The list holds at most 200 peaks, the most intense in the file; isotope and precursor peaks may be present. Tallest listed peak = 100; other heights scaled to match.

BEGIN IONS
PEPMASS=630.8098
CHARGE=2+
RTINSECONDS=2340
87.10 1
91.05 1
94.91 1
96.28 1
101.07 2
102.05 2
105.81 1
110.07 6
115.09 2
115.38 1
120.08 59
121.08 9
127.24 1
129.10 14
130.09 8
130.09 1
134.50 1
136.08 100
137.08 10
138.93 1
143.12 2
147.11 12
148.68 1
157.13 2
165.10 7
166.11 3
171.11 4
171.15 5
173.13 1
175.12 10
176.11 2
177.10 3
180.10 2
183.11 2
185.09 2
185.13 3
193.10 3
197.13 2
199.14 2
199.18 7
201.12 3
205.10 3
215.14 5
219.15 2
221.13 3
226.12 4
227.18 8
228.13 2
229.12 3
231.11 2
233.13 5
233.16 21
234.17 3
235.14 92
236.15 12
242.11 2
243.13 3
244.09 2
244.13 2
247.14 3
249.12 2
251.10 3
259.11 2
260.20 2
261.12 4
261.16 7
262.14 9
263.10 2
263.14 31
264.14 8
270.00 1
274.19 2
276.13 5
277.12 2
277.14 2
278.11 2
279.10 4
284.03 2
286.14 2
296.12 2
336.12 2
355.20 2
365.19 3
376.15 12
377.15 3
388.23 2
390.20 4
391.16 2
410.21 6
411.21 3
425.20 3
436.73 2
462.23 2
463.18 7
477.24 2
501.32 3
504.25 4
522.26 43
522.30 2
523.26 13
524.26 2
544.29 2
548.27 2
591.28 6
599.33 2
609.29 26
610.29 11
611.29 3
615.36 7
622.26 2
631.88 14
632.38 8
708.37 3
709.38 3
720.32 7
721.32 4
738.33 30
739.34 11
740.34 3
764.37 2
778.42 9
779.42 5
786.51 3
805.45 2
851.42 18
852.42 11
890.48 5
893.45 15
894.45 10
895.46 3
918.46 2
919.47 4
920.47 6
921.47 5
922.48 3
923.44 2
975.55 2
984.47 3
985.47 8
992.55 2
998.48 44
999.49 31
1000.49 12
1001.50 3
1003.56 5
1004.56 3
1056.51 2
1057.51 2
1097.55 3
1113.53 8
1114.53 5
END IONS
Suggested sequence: YVFIESPYDK - 99%
Modified residues: none | Elemental formula: C61H85N11O18 | Precursor mass error: -1.9 ppm | Share of listed intensity explained: 70% | Backbone bonds with an ion: 9 of 9 | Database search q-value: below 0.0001 | Neutral mass: 1259.605 Da | Stretches of unproven order: none
Interpreted peaks: {"102.05": "imm E", "120.08": "imm F", "121.08": "imm F 13C", "129.10": "y1-H2O", "130.09": "y1-NH3", "136.08": "imm Y", "137.08": "imm Y 13C", "147.11": "y1", "185.09": "int. SP", "215.14": "int. IE-CO", "219.15": "int. VF-CO", "233.13": "int. PY-CO", "233.16": "int. FI-CO", "234.17": "int. FI-CO 13C", "235.14": "a2", "236.15": "a2 13C", "243.13": "int. IE", "244.13": "y2-H2O", "247.14": "int. VF", "251.10": "int. YD-CO", "261.12": "int. PY", "261.16": "int. FI", "262.14": "y2", "263.14": "b2", "264.14": "b2 13C", "279.10": "int. YD", "376.15": "int. PYD", "377.15": "int. PYD 13C", "390.20": "int. FIE", "410.21": "b3", "411.21": "b3 13C", "425.20": "y3", "463.18": "int. SPYD", "477.24": "int. FIES", "504.25": "y4-H2O", "522.26": "y4", "523.26": "y4 13C", "524.26": "y4 13C2", "591.28": "y5-H2O", "609.29": "y5", "610.29": "y5 13C", "611.29": "y5 13C2", "720.32": "y6-H2O", "721.32": "y6-H2O 13C", "738.33": "y6", "739.34": "y6 13C", "740.34": "y6 13C2", "851.42": "y7", "852.42": "y7 13C", "998.48": "y8", "999.49": "y8 13C", "1000.49": "y8 13C2", "1001.50": "y8 13C3", "1097.55": "y9"}

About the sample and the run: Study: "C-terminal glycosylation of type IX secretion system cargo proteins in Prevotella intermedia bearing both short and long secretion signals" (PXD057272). Organism: Prevotella intermedia ATCC 25611 = DSM 20706. Sample details: strain: ATCC 25611; medium: brain-heart infusion and tryptic soy broth with hemin, vitamin K and cysteine; time: 24 h growth. Digest: trypsin. Which instrument? Orbitrap Fusion Lumos.